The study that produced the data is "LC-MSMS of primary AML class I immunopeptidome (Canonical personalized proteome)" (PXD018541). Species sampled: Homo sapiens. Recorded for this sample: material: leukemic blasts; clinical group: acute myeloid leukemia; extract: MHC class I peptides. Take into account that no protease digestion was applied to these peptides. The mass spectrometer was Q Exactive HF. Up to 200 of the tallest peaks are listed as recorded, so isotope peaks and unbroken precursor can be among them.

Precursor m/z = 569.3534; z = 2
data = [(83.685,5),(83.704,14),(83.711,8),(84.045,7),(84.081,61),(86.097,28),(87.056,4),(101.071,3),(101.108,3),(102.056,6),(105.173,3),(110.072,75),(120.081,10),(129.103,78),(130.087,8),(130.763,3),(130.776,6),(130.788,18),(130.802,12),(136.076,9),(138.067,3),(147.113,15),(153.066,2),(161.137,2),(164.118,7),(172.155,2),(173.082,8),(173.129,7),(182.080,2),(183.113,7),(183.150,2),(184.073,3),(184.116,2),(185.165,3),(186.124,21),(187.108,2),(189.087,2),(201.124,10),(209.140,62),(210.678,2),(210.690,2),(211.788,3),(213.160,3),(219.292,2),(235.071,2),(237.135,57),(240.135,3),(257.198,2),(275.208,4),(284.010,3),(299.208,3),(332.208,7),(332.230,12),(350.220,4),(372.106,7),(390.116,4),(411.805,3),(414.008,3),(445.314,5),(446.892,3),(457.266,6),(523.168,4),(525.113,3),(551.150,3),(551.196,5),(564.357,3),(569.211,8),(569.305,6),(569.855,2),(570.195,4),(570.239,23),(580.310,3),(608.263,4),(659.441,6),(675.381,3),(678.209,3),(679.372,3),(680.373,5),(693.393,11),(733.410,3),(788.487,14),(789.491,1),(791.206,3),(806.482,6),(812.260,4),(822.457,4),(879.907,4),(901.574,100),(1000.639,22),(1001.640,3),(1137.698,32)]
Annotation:
m/z 901.574: y8
m/z 129.103: y1-H2O
m/z 110.072: immonium H
m/z 209.140: a2
m/z 84.081: immonium K-NH3
m/z 237.135: b2
m/z 1137.698: prec
m/z 86.097: immonium L/I
m/z 1000.639: y9
m/z 186.124: int(GK)
m/z 147.113: y1
m/z 788.487: y7
m/z 332.230: y3
m/z 693.393: b6
m/z 130.087: y1-NH3
m/z 84.045: immonium E-H2O
m/z 332.208: b3-H2O
m/z 102.056: immonium E
m/z 457.266: int(IETL)
m/z 659.441: y6
m/z 806.482: b7
m/z 445.314: y4
m/z 350.220: b3
m/z 275.208: y2
m/z 580.310: b5
m/z 675.381: b6-H2O
m/z 299.208: int(IGK)
m/z 1001.640: y9 iso1
m/z 101.108: immonium K
m/z 185.165: int(VI-CO)
m/z 213.160: int(VI)
m/z 257.198: y2-H2O
m/z 789.491: y7 iso1
Assignment: HVIETLIGKK (firm, 99%)
Formula: C52H92N14O14
Matched intensity: 70%
Species: Homo sapiens
Stretches of unproven order: none